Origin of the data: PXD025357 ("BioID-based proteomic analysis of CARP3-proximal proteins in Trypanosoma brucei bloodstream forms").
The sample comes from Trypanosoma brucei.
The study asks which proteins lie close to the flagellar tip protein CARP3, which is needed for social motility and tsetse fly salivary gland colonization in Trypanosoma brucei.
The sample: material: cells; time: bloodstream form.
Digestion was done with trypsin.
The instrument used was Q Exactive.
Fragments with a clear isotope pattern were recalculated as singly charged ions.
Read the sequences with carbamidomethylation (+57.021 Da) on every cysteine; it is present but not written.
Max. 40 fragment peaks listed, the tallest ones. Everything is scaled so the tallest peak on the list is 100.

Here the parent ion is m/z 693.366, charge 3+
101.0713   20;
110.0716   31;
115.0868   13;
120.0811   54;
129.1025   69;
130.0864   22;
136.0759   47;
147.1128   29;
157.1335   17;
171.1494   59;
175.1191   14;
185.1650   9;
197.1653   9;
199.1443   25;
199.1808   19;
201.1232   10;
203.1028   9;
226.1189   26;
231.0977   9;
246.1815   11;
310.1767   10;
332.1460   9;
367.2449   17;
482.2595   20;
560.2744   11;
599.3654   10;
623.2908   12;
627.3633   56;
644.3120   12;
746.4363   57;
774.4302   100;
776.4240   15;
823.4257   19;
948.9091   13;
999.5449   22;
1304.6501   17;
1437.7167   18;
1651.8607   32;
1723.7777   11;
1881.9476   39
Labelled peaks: {"774.4302": "b6+", "129.1025": "y1-H2O+", "746.4363": "a6+", "627.3633": "b5+", "120.0811": "immonium F", "136.0759": "immonium Y", "147.1128": "y1+", "226.1189": "internal PQ", "130.0864": "y1-NH3+", "999.5449": "b8+", "101.0713": "immonium Q", "482.2595": "y4+", "823.4257": "y7+", "1304.6501": "y11+", "367.2449": "b3+", "175.1191": "b3-H2O++", "644.3120": "y11-NH3++", "599.3654": "a5+", "310.1767": "y2+", "201.1232": "internal VT"}
Matches:
* RPLPYFPQQQNQVTAYK (confident)
Modifications: none; Elemental formula: C96H144N26O26; Monoisotopic mass: 2077.0745 Da; Intensity explained: 63%; Protein match: Uncharacterized protein (TB927.1.3070, Q4GYR6); Location: 326-342; Measured neutral mass: 2077.076 Da; Order not shown by the fragments: R1-L3, P4-Y5, P7-Q8, N11-V13, T14-A15